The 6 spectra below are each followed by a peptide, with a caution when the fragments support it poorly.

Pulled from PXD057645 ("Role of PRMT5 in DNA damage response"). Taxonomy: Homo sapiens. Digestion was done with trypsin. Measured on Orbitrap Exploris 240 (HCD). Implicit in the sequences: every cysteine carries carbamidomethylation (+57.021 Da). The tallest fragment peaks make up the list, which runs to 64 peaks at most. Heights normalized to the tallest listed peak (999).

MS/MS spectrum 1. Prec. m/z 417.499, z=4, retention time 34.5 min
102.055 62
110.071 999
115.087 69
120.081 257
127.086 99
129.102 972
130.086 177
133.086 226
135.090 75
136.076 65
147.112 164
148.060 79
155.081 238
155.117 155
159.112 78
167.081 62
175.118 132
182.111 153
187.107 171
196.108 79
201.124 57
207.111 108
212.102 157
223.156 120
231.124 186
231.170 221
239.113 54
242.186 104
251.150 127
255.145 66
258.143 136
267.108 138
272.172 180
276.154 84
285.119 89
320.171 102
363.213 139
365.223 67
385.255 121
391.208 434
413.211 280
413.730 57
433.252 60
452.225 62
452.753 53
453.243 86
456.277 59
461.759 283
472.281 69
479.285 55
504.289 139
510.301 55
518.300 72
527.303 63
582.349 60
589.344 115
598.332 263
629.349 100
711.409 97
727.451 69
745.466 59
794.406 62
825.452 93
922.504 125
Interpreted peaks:
  147.112 y1+
  276.154 y2+
  413.211 y3+
  207.111 y3++
  598.332 y5+
  711.409 y6+
  825.452 y7+
  922.504 y8+
  461.759 y8++
  518.300 y9++
  582.349 y10++
  155.081 b2+
  391.208 b4+
  196.108 b4++
  504.289 b5+
  745.466 b7+
  129.102 y1-H2O+
  130.086 y1-NH3+
  258.143 y2-H2O+
  452.753 y8-H2O++
  453.243 y8-NH3++
  727.451 b7-H2O+
  127.086 a2+
  363.213 a4+
  212.102 PN internal
  223.156 HI-CO internal
  239.113 HE-CO internal
  242.186 IK internal
  251.150 HI internal
  267.108 HE internal
  452.225 GKHE internal
  510.301 PNLGK internal
  102.055 immonium E
  110.071 immonium H
Interpretation: (+26)-AGVHIKLPNLGKHEK (90%)
Matched intensity: 66%
Bonds covered: 11 of 14
Stretches of unproven order: A1-G2, V3-H4, G11-K12

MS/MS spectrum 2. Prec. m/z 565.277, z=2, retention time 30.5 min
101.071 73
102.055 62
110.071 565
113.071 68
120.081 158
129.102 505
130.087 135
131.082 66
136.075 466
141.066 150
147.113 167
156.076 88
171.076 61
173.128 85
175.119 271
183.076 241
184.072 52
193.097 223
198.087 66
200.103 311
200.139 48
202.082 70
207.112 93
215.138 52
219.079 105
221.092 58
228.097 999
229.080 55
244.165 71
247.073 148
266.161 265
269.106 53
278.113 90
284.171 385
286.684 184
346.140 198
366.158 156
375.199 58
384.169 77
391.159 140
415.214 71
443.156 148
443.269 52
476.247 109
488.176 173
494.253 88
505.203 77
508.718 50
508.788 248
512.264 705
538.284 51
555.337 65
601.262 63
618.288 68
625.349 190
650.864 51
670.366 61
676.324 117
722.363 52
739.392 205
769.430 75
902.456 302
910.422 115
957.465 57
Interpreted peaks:
  147.113 y1+
  284.171 y2+
  415.214 y3+
  512.264 y4+
  625.349 y5+
  739.392 y6+
  902.456 y7+
  228.097 b2+
  391.159 b3+
  505.203 b4+
  618.288 b5+
  129.102 y1-H2O+
  130.087 y1-NH3+
  266.161 y2-H2O+
  494.253 y4-H2O+
  722.363 y6-NH3+
  488.176 b4-NH3+
  601.262 b5-NH3+
  200.103 a2+
  269.106 MH internal
  278.113 NY internal
  366.158 PMH internal
  110.071 immonium H
  136.075 immonium Y
Interpretation: (+26)-SNYNLPMHK (85%)
Matched intensity: 60%
Bonds covered: 7 of 8
Stretches of unproven order: S1-N2

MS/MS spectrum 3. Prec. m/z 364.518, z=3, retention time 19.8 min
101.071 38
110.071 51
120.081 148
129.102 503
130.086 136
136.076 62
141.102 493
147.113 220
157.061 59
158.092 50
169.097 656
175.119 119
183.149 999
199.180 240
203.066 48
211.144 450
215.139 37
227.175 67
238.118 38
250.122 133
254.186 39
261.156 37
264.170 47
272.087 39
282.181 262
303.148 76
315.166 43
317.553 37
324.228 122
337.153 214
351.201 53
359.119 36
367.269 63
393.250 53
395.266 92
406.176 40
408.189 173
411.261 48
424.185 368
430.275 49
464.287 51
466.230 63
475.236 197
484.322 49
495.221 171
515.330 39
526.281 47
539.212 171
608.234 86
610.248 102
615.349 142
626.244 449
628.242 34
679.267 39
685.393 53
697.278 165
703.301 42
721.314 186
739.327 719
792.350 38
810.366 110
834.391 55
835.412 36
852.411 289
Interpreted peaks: -
Interpretation: unknown

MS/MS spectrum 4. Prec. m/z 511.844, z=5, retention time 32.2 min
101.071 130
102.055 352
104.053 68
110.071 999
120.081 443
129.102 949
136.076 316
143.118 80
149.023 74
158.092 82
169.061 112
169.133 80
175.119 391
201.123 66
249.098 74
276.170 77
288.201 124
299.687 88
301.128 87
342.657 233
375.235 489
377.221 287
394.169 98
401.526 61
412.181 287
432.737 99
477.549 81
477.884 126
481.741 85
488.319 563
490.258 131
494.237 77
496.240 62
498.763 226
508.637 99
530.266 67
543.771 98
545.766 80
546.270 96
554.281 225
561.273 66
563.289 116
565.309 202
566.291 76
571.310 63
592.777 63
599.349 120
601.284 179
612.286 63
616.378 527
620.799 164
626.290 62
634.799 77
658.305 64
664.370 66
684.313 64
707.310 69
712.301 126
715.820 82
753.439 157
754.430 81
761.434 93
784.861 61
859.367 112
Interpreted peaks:
  175.119 y1+
  288.201 y2+
  375.235 y3+
  488.319 y4+
  616.378 y5+
  753.439 y6+
  377.221 y6++
  498.763 y8++
  563.289 y9++
  620.799 y10++
  784.861 y13++
  169.061 b2+
  412.181 b4+
  712.301 b6+
  859.367 b7+
  494.237 b8++
  543.771 b9++
  601.284 b10++
  658.305 b11++
  715.820 b12++
  477.549 b12+++
  158.092 y1-NH3+
  599.349 y5-NH3+
  299.687 y5-H2O++
  432.737 y7-H2O++
  554.281 y9-H2O++
  612.286 y10-NH3++
  394.169 b4-H2O+
  592.777 b10-NH3++
  707.310 b12-NH3++
  684.313 a6+
  201.123 LS internal
  276.170 FK internal
  301.128 YH internal
  101.071 immonium Q
  102.055 immonium E
  110.071 immonium H
  120.081 immonium F
  136.076 immonium Y
  477.884 b12+++ isotope
Interpretation: AD(-h2o)KDYHFKVDNDENEHQLSLR (70%); or ADKD(-h2o)YHFKVDNDENEHQLSLR (15%)

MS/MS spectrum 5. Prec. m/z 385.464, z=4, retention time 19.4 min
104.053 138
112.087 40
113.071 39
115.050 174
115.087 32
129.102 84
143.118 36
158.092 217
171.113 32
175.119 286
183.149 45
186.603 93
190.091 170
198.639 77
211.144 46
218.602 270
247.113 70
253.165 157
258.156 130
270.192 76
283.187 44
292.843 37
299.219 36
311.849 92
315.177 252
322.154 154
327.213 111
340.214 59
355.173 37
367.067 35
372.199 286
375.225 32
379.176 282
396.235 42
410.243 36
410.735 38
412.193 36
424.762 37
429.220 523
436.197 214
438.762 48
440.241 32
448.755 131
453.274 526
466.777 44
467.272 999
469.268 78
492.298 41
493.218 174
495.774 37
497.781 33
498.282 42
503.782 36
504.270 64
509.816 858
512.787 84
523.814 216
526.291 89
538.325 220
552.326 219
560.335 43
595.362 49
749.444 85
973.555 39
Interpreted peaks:
  175.119 y1+
  322.154 y2+
  379.176 y3+
  190.091 y3++
  436.197 y4+
  218.602 y4++
  493.218 y5+
  247.113 y5++
  270.192 b2+
  327.213 b3+
  438.762 b9++
  292.843 b9+++
  467.272 b10++
  311.849 b10+++
  523.814 b11++
  552.326 b12++
  158.092 y1-NH3+
  258.156 y2-CH4SO+
  315.177 y3-CH4SO+
  372.199 y4-CH4SO+
  186.603 y4-CH4SO++
  429.220 y5-CH4SO+
  253.165 b2-NH3+
  299.219 a3+
  115.050 GG internal
  143.118 GL-CO internal
  171.113 GL internal
  396.235 GGPR(me2) internal
  104.053 immonium M
  112.087 immonium R-NH3
Interpretation: LRGPGGPR(me2)GGLGGGM(ox)R (75%)

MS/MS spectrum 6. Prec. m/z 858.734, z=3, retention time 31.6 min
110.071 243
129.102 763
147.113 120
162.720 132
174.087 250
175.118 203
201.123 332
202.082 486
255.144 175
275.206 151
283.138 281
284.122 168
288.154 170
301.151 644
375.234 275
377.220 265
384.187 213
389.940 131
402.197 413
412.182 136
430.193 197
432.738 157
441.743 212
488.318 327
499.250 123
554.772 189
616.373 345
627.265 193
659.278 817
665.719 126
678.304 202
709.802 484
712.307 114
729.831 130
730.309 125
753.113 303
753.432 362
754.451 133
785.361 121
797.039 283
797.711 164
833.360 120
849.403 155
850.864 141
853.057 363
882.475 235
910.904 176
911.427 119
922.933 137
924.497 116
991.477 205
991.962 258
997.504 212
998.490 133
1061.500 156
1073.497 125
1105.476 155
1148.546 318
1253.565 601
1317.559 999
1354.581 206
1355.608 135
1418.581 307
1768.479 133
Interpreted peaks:
  175.118 y1+
  375.234 y3+
  488.318 y4+
  616.373 y5+
  753.432 y6+
  377.220 y6++
  882.475 y7+
  441.743 y7++
  997.504 y8+
  499.250 y8++
  1355.608 y11+
  678.304 y11++
  785.361 y13++
  849.403 y14++
  922.933 y15++
  991.477 y16++
  430.193 b4+
  730.309 b6+
  432.738 y7-H2O++
  554.772 y9-H2O++
  412.182 b4-H2O+
  712.307 b6-H2O+
  402.197 a4+
  853.057 precursor-NH3+++
  110.071 immonium H
Interpretation: ADKDYHFKVDNDEN(deam)EHQLSLR (98%)
Chemical formula: C110H164N32O40
Matched intensity: 34%
Bonds covered: 13 of 20
Stretches of unproven order: A1-D4, V9-D10, N11-E13, S19-L20